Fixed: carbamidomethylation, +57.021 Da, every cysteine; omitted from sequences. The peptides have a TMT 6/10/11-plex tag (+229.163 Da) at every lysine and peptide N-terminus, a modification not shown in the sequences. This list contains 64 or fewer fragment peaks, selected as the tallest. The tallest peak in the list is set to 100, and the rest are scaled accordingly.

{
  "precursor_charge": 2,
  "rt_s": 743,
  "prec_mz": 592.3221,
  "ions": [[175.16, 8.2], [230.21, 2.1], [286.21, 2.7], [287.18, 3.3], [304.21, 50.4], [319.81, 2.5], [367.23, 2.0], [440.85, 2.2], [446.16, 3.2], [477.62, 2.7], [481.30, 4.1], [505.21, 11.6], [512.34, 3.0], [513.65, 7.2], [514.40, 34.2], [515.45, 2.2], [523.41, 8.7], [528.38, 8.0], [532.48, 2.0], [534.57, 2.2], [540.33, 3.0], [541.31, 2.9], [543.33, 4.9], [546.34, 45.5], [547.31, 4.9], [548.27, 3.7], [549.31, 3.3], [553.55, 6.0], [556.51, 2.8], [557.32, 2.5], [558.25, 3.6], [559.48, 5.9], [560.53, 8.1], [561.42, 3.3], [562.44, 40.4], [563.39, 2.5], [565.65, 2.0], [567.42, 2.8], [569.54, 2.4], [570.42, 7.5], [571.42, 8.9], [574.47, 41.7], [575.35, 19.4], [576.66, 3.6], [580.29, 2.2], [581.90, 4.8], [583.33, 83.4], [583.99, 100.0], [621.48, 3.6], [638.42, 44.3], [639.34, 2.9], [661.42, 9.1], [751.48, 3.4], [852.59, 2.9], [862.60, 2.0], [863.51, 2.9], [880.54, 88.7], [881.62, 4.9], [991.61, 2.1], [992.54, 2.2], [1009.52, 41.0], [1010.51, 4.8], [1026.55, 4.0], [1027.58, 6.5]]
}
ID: HRDLEER
Estimated confidence: 0.95
Competing matches: none found
Modified residues: only the fixed ones | Theoretical neutral mass: 1182.6308 Da | Mass error: -1.0 ppm | Explained intensity: 54% | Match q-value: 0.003 | Protein: SR-related and CTD-associated factor 4 (SCAF4, O95104) | Protein positions: 1043-1049 | Protein's organism: Homo sapiens | Order not fixed by the main ion series: none
Ion assignments:
175.16  y1
304.21  y2
546.34  y4
661.42  y5
367.23  b1
523.41  b2
638.42  b3
751.48  b4
880.54  b5
1009.52  b6
286.21  y2-H2O
287.18  y2-NH3
528.38  y4-H2O
621.48  b3-NH3
862.60  b5-H2O
863.51  b5-NH3
991.61  b6-H2O
992.54  b6-NH3
505.21  b6 2+ or b2-H2O
583.33  p-H2O 2+
547.31  y4 iso1
639.34  b3 iso1
881.62  b5 iso1
1010.51  b6 iso1

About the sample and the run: Sample organism: Homo sapiens. Enzymatic digestion was performed using trypsin. Fragmentation by CID; spectra measured on Orbitrap Fusion Lumos. The fragment scans are low resolution (about ±0.5 m/z).